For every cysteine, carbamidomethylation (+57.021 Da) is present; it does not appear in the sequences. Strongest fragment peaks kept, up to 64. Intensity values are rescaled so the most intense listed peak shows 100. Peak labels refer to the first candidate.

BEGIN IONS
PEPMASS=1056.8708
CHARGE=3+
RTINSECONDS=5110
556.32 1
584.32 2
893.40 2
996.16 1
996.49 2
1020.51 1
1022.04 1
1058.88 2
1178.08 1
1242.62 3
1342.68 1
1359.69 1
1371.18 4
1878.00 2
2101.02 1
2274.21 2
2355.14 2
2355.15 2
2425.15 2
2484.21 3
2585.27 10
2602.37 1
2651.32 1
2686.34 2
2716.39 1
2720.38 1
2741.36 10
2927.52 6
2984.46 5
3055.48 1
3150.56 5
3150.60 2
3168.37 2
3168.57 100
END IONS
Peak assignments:
a6	556.32
b6	584.32
y21(2+)	1178.08
y22(2+)	1242.62
y24(2+)	1342.68
y25(2+)	1371.18
y17	1878.00
y21	2355.15
b23	2425.15
y22	2484.21
y23	2585.27
b25	2651.32
y25	2741.36
y27	2984.46
y28	3055.48
parent	3168.57
Proposed sequence: IAGWGVTEDAQYGSNHLLDANVLLINQEK, probability 90%
Mods: none | Precursor error: +0.6 ppm | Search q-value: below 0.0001 | Measured neutral mass: 3167.591 Da

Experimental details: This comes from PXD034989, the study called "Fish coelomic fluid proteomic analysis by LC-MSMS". Digestion was done with trypsin. The instrument was timsTOF Pro.